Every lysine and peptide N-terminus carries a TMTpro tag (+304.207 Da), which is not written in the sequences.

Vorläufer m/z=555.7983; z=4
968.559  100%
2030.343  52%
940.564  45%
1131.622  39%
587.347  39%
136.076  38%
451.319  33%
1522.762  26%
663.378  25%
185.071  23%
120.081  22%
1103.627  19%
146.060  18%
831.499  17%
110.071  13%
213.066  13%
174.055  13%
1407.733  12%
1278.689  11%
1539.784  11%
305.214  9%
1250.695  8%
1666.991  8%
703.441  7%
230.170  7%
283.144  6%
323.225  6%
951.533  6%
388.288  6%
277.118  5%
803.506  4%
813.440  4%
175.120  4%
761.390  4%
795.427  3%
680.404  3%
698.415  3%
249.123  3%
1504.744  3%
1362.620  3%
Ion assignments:
  110.07 imm. H
  120.08 imm. F
  136.08 imm. Y
  249.12 internal-FE-CO
  277.12 internal-FE
  305.21 cleaved tag
  451.32 y1
  680.40 y3-H2O
  698.42 y3
  703.44 b3
  795.43 y4-H2O
  803.51 a4
  813.44 y4
  831.50 b4
  940.56 a5
  951.53 b5-NH3
  968.56 b5
  1103.63 a6
  1131.62 b6
  1250.70 a7
  1278.69 b7
  1407.73 b8
  1504.74 b9-H2O
  1522.76 b9
Potential peptides:
  RIEQHYFEDW(kyn)GK | 90%
Modified residues: oxidation to kynurenine on W10
Molecular formula: C89[13C]14H152N22[15N]4O28
Precursor error: +0.9 ppm
Intensity explained: 65%
Bond coverage: 8 of 11
Protein: Metaxin-2 (Mtx2, O88441)
Taxon: Mus musculus
Observed mass: 2219.164 Da

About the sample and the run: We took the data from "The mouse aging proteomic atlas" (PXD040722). The biological material was derived from Mus musculus. Sample conditions: strain: C57BL/6J; genotype: wild type; mixed in run: ages 6, 15, 24 and 30 months. Peptides were produced with trypsin as the protease. Run on Orbitrap Fusion Lumos.